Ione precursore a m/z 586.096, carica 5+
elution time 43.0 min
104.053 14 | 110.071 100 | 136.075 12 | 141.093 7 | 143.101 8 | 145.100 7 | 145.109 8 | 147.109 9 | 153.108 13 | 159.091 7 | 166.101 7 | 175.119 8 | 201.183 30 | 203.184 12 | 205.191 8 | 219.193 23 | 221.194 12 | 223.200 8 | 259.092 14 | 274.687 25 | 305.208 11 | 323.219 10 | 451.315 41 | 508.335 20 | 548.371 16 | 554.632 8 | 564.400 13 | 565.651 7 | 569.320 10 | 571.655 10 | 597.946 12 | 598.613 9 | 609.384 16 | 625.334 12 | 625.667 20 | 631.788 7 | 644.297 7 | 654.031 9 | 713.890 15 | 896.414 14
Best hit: (+304.21)-TYMHQC(+57.02)HLGMLDHFEITGK(+304.21) [probable]
Modified residues: an iTRAQ 8-plex tag on the N-terminus, carbamidomethylation on C6 and an iTRAQ 8-plex tag on K19 | Chemical formula: C115[13C]14H200N34[15N]2O35S3 | Monoisotopic mass: 2925.4549 Da | Intensity explained: 41% | Protein match: Phosphoglycerate dehydrogenase (PCOR1329_LOCUS62763, A0ABN9VZZ8) | Location: 150-168 | Residues whose order the peaks leave open: T1-Y2, M3-H7, L8-D12, H13-I16
Annotated peaks: 104.053 -> imm(M); 110.071 -> imm(H); 136.075 -> imm(Y); 451.315 -> y1; 508.335 -> y2; 569.320 -> b2; 597.946 -> b12(3+); 609.384 -> y3; 631.788 -> b7(2+); 896.414 -> b12(2+)

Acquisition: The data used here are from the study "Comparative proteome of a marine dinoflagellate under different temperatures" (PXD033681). The sample was obtained from Prorocentrum donghaiense. Experimental condition: material: cells; medium: K medium in filtered seawater (30 psu); itraq mix: 19, 22, 25 and 28 °C, two biological replicates each. Digestion was done with trypsin. Fragment spectra were generated by HCD and measured on Q Exactive.